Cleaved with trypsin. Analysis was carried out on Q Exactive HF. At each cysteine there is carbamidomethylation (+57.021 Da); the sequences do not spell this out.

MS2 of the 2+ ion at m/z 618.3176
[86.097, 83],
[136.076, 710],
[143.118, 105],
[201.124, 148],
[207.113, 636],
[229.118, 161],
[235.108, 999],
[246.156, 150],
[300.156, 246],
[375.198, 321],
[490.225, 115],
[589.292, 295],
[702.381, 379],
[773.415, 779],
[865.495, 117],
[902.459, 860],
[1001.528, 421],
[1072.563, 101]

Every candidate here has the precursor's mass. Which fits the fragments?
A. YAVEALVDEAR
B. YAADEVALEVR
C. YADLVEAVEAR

The answer is YAVEALVDEAR, option A. Number of matched b and y ions: 10 for A, 3 for B and 6 for C.

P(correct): 0.99
Annotated peaks: 86.097 imm L/I, 136.076 imm Y, 201.124 int(VE-CO), 207.113 a2, 229.118 int(VE), 235.108 b2, 246.156 y2, 300.156 int(AVE), 375.198 y3, 490.225 y4, 589.292 y5, 702.381 y6, 773.415 y7, 902.459 y8, 1001.528 y9, 1072.563 y10